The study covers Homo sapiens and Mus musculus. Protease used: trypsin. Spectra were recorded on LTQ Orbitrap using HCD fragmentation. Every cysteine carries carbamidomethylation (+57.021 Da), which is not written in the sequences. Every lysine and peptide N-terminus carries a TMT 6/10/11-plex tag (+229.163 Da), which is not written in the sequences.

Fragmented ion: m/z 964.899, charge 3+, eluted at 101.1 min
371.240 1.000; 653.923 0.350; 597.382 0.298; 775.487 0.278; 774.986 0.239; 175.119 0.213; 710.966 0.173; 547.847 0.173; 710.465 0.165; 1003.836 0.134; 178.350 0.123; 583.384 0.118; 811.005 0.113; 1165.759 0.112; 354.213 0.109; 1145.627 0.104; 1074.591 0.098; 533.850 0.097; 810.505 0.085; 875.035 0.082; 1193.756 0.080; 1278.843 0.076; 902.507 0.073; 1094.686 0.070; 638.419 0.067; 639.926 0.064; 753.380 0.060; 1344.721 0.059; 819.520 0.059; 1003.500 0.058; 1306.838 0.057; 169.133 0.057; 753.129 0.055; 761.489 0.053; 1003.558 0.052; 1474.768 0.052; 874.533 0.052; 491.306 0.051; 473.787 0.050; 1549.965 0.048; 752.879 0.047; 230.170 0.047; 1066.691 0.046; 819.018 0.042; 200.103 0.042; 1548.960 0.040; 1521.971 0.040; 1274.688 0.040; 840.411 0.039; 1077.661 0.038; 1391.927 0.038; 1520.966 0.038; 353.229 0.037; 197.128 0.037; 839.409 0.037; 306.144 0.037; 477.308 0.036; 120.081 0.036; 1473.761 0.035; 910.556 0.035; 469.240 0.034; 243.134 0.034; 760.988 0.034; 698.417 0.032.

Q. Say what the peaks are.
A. 371.240: y3 | 653.923: b11²⁺ | 597.382: b10²⁺ | 775.487: b13²⁺+i | 774.986: b13²⁺ | 175.119: y1 | 710.966: b12²⁺+i | 547.847: b9²⁺ | 710.465: b12²⁺ | 811.005: b14²⁺+i | 1165.759: a10 | 354.213: y3-NH3 | 1145.627: y11 | 1074.591: y10 | 810.505: b14²⁺ | 875.035: b15²⁺+i | 1193.756: b10 | 1278.843: a11 | 902.507: y8 | 1094.686: b9 | 638.419: b4-NH3 | 1344.721: y13 | 1306.838: b11 | 169.133: internal PV-CO | 1003.558: y9 | 1474.768: y14+i | 874.533: b15²⁺ | 491.306: b8²⁺ | 1549.965: b13+i | 230.170: cleaved tag | 1066.691: a9 | 200.103: internal AQ | 1548.960: b13 | 1521.971: a13+i | 1077.661: b9-NH3 | 1520.966: a13 | 353.229: y3-H2O | 197.128: internal PV | 306.144: internal TGF | 120.081: imm(F) | 1473.761: y14 | 469.240: y4-NH3 | 243.134: internal LE | 698.417: y6

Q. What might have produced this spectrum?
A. GVLRPGTALVLLEAQAATGFVIDPVR (firm, 99%)

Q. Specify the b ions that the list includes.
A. b8, b9, b10, b11, b12, b13, b14 and b15.

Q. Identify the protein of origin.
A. Epiplakin (EPPK1, P58107, Homo sapiens), residues 2252 to 2277.